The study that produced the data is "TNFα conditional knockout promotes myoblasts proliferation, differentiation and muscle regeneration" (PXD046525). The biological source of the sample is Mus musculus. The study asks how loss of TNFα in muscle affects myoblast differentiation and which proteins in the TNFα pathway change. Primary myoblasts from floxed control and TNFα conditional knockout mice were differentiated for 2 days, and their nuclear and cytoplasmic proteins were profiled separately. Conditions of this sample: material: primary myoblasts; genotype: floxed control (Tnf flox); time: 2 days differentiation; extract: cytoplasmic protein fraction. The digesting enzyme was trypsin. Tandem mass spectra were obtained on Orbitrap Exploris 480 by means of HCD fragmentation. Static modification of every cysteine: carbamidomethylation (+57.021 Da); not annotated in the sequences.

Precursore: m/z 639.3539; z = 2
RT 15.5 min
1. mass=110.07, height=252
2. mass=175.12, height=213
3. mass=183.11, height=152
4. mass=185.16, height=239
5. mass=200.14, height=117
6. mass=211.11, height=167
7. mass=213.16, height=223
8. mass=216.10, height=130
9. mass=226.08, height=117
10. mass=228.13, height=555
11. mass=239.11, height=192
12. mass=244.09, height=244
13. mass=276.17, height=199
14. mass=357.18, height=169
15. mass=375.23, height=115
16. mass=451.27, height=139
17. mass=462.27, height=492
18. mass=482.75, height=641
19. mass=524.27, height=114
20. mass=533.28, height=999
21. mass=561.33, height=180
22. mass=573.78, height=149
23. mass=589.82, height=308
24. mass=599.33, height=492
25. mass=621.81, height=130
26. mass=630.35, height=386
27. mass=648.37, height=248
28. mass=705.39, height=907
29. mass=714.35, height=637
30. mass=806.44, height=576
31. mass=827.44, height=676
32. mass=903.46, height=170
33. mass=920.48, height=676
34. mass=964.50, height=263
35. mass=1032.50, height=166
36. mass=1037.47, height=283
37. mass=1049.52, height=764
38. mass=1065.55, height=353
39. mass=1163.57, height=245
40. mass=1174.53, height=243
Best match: VLTHIDHSLSR
Estimated probability: 0.99
PTMs: none | Monoisotopic mass: 1276.6888 Da | Precursor mass error: +3.5 ppm | Explained intensity: 51% | Bonds covered: 9 of 10 | Precursor neutral mass: 1276.693 Da | Residues whose order the peaks leave open: L9-S10
Fragment ions: 175.12 y1; 375.23 y3; 462.27 y4; 599.33 y5; 714.35 y6; 827.44 y7; 964.50 y8; 482.75 y8^2+; 1065.55 y9; 533.28 y9^2+; 589.82 y10^2+; 213.16 b2; 451.27 b4; 524.27 y9-18^2+; 185.16 a2; 630.35 prec-18^2+; 239.11 TH internal; 110.07 imm(H)
Likely co-fragmented peptide: INENTGSVSVTR (2+), giving 228.13 b2; 276.17 y2; 357.18 b3; 561.33 y5; 648.37 y6; 705.39 y7; 806.44 y8; 920.48 y9; 1049.52 y10; 1163.57 y11